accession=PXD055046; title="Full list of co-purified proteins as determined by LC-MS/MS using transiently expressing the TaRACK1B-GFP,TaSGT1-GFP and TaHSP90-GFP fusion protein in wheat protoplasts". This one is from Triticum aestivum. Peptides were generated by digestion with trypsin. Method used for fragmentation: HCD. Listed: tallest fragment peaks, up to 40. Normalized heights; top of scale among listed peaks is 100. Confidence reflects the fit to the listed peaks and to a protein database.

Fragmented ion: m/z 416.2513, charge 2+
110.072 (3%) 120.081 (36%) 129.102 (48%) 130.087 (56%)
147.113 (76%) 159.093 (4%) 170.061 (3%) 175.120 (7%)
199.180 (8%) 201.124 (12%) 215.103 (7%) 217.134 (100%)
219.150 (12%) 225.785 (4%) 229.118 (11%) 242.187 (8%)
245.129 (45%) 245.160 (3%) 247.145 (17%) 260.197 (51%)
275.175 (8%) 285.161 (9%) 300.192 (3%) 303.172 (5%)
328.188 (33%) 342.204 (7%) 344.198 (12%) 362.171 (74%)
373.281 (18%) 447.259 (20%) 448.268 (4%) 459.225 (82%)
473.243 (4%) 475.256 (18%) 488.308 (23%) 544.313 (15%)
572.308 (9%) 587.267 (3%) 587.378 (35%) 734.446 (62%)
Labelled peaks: 120.081 Imm-F, 129.102 y1-H2O, 130.087 y1-NH3, 147.113 y1, 201.124 int(DI-CO), 215.103 int(VD), 217.134 a2, 219.150 int(FV-CO), 229.118 int(DI), 242.187 y2-H2O, 245.129 b2, 247.145 int(FV), 260.197 y2, 328.188 int(VDI), 342.204 int(DIL), 344.198 b3, 362.171 int(FVD), 373.281 y3, 459.225 b4, 475.256 int(FVDI), 488.308 y4, 544.313 a5, 572.308 b5, 587.378 y5, 734.446 y6
Assignment: PFVDILK [99%]
Molecular formula: C41H66N8O10
Calculated mass: 830.4902 Da
Precursor mass error: -2.6 ppm
Cleavages seen: 6 of 6
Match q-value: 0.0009
Precursor neutral mass: 830.488 Da
Residues the ladder does not order: none